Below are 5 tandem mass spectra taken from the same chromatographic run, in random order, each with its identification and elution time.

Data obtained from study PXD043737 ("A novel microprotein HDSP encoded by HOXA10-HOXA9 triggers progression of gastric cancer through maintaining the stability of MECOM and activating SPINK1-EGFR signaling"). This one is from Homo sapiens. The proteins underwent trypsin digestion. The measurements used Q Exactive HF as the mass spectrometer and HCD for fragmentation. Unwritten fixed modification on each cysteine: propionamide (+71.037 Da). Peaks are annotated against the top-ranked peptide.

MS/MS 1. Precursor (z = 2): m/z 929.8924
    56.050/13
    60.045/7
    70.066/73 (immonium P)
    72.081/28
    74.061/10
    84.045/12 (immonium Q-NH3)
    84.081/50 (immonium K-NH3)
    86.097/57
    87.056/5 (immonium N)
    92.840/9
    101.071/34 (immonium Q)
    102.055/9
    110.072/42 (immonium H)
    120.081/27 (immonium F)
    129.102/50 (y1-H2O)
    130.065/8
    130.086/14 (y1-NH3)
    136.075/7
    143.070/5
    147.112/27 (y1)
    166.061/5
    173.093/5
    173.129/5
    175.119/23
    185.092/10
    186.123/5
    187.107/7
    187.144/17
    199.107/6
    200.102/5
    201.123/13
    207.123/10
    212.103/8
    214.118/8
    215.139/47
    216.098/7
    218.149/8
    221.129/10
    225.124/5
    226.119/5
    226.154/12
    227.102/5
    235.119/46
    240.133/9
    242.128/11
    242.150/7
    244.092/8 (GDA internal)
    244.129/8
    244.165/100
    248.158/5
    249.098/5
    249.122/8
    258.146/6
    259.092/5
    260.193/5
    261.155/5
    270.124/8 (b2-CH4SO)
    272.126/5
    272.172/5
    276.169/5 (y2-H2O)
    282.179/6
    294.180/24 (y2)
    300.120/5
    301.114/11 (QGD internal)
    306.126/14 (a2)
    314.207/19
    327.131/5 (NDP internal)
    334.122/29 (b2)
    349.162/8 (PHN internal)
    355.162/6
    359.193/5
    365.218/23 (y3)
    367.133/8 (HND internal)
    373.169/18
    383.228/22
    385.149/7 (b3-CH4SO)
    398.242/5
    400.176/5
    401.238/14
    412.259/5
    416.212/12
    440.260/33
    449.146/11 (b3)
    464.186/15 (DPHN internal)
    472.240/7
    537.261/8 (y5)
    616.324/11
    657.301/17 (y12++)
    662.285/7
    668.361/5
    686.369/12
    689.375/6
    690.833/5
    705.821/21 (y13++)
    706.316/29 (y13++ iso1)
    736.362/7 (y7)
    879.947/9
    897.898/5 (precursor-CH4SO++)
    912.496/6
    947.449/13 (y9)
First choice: M(+15.99)WDPHNDPNAQGDAFK
Estimated confidence: 99%
Retention time: 21.6 min

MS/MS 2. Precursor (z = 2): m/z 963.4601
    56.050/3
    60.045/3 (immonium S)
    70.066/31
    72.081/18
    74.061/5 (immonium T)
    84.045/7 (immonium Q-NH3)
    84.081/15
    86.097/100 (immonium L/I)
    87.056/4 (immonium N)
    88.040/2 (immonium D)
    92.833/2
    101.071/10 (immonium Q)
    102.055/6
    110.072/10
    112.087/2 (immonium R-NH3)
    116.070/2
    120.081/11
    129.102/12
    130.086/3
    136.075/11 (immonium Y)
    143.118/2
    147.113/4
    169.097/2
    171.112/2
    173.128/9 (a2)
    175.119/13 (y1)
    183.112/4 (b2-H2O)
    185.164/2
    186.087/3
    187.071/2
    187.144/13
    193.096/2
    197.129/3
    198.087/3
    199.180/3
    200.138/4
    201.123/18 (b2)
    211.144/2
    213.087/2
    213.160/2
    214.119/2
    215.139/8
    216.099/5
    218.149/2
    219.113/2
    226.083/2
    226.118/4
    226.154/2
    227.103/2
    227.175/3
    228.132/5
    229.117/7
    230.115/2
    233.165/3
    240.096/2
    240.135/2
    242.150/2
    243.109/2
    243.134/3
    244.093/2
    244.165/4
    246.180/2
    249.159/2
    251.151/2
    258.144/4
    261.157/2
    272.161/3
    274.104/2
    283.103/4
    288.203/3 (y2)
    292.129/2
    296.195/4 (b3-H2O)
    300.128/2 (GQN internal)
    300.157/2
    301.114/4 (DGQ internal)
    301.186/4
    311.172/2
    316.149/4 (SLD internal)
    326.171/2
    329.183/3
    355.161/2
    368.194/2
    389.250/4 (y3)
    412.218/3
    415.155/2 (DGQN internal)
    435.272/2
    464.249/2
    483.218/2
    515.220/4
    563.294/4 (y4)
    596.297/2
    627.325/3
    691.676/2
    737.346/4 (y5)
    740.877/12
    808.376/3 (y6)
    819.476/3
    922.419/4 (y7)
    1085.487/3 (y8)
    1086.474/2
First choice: LSLDGQNIYNACCTLR
Estimated confidence: 99%
Retention time: 36.3 min

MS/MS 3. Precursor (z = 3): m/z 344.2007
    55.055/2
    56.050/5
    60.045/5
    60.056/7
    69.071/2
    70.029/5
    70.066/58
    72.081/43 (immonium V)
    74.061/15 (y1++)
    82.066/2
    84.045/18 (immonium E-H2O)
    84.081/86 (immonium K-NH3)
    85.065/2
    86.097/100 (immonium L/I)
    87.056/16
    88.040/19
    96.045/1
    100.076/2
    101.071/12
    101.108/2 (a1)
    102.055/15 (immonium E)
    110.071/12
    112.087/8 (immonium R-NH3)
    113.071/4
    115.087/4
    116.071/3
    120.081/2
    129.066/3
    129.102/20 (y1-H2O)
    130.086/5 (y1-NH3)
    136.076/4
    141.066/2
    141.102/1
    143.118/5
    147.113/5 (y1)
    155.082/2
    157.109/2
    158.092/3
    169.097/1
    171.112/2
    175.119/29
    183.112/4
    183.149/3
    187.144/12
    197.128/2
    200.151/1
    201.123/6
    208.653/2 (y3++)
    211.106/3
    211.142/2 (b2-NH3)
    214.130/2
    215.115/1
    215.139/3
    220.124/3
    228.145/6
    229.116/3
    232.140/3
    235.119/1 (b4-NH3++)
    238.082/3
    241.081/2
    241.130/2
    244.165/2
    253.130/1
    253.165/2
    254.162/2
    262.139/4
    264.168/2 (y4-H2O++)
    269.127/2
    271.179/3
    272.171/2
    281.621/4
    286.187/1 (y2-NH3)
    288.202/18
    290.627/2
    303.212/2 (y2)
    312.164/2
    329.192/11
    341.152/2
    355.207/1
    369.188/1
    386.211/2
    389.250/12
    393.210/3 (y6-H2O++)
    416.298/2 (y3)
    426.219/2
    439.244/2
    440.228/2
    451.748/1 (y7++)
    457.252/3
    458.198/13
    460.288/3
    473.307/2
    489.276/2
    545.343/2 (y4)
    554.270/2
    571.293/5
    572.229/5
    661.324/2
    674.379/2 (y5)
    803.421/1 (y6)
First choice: KVEEELRK
Estimated confidence: 99%
Retention time: 7.8 min

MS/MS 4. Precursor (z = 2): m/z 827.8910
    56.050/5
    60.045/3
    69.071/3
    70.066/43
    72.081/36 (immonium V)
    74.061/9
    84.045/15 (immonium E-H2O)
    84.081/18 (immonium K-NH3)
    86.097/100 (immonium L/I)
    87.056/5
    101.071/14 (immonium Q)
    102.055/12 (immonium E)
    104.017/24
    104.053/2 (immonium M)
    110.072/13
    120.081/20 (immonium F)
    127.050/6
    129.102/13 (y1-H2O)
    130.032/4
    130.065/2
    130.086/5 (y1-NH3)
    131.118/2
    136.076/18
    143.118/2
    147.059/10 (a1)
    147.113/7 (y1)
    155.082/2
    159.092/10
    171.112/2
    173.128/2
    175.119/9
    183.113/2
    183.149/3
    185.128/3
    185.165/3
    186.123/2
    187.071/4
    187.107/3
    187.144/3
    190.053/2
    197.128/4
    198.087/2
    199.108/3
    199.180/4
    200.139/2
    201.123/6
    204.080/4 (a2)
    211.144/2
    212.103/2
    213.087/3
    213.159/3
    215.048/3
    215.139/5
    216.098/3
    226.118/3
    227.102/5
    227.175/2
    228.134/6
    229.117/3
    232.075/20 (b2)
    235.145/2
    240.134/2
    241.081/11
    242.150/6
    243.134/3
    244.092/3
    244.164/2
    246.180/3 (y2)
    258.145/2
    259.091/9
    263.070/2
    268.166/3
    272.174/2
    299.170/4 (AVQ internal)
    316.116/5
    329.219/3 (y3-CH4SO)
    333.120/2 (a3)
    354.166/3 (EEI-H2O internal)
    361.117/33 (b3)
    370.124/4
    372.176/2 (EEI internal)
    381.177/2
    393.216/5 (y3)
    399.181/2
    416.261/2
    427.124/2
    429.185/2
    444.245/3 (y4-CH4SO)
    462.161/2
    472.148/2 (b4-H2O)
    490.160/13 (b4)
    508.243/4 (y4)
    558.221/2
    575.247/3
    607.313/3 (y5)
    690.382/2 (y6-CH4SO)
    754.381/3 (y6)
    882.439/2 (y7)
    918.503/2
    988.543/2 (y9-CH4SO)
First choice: CGEEIAVQFVDM(+15.99)VK
Estimated confidence: 99%
Retention time: 41.4 min

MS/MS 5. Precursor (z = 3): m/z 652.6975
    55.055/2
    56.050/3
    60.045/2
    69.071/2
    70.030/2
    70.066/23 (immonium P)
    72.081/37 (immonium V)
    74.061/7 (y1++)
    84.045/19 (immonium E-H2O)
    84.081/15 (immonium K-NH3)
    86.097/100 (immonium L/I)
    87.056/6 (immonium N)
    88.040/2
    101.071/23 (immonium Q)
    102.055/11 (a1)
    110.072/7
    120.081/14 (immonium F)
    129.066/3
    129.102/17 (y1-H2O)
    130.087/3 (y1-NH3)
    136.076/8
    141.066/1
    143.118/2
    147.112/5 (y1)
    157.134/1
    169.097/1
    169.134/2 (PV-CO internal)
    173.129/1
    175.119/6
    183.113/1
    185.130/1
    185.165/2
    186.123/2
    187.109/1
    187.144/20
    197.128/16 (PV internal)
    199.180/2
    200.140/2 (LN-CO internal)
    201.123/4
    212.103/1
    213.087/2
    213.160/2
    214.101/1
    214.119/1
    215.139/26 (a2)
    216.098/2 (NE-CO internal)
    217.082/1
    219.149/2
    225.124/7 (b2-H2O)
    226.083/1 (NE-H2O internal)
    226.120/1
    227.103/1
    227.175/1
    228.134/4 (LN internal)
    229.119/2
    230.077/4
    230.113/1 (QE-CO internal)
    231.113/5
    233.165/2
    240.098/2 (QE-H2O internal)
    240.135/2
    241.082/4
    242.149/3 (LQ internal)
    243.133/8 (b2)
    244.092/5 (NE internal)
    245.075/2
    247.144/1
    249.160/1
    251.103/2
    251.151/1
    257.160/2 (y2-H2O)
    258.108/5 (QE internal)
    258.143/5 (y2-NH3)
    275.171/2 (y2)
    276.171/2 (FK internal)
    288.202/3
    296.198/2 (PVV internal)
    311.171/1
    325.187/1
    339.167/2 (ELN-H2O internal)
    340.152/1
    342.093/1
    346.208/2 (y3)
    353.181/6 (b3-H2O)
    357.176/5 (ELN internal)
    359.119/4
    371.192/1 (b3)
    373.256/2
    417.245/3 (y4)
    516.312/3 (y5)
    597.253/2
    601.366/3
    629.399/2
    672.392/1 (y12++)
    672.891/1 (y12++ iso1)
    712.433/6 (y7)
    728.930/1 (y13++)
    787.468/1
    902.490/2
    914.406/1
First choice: ELQELNELFKPVVAAQK
Estimated confidence: 99%
Retention time: 42.9 min